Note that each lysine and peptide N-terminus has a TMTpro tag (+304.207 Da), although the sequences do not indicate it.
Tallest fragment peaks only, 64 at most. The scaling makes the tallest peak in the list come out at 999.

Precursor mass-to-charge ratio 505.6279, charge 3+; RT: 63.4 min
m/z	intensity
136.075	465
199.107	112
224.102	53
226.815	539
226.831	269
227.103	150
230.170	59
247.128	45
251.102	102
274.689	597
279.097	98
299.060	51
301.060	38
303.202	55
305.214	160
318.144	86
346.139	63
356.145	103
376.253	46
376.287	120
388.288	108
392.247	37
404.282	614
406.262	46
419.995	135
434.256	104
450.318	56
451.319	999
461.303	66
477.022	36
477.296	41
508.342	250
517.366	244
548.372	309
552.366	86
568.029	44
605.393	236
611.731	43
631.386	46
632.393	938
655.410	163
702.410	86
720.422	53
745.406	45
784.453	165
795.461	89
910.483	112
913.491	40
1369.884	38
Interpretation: VLDYDGPK
Match probability: 99%
Other contenders: none close
Molecular formula: C57[13C]14H113N11[15N]4O20
Mass error: -1.2 ppm
Explained intensity: 63%
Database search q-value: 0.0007
Organism: Bdellovibrio bacteriovorus
Neutral mass: 1513.862 Da
Stretches of unproven order: none
Peak assignments: 451.319 [y1], 632.393 [b3], 404.282 [b1], 274.689 [y2^2], 136.075 [imm(Y)], 548.372 [y2], 517.366 [b2], 605.393 [y3], 305.214 [tag ion], 376.287 [a1], 910.483 [b5], 251.102 [int(DY-CO)], 279.097 [int(DY)], 795.461 [b4], 702.410 [y4-H2O], 303.202 [y3^2], 720.422 [y4]

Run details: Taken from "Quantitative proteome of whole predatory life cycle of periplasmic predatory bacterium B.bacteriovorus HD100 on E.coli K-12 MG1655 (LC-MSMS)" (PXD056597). The sample was obtained from Bdellovibrio bacteriovorus HD100. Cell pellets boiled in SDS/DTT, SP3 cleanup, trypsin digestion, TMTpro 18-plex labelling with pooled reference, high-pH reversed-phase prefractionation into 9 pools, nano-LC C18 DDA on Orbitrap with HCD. The peptides come from proteins digested with trypsin. Measurements were performed with Orbitrap Fusion Lumos as the instrument.